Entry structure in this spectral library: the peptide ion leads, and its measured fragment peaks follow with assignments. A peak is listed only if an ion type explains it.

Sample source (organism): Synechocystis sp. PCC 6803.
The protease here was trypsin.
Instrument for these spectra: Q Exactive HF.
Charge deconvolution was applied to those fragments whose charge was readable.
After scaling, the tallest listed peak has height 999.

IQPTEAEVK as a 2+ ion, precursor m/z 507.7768
129.102 , 497 <y1-H2O>
130.086 , 116 <y1-NH3>
147.113 , 194 <y1>
214.155 , 21 <a2>
225.123 , 176 <b2-NH3>
242.150 , 315 <b2>
246.181 , 66 <y2>
310.139 , 32 <internal PTE-H2O>
328.150 , 53 <internal PTE>
357.213 , 25 <y3-H2O>
375.223 , 23 <y3>
387.205 , 17 <y7^2>
399.186 , 59 <internal PTEA>
442.228 , 27 <y8-H2O^2>
446.260 , 58 <y4>
528.229 , 214 <internal PTEAE>
575.303 , 38 <y5>
627.297 , 107 <internal PTEAEV>
676.349 , 65 <y6>
755.392 , 42 <y7-H2O>
773.403 , 999 <y7>
884.433 , 24 <y8-NH3>
Conf.: 99%

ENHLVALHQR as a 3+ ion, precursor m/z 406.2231
102.055 , 97 <a1>
110.071 , 999 <immonium H>
175.119 , 232 <y1>
220.622 , 219 <y3^2>
277.163 , 53 <y4^2>
286.150 , 56 <y2-NH3>
303.177 , 452 <y2>
363.140 , 211 <b3-H2O>
381.151 , 148 <b3>
421.254 , 54 <internal HLVA>
440.236 , 649 <y3>
476.224 , 116 <b4-H2O>
494.237 , 52 <b4>
553.319 , 258 <y4>
575.293 , 101 <b5-H2O>
624.356 , 216 <y5>
646.329 , 149 <b6-H2O>
723.426 , 172 <y6>
Conf.: 99%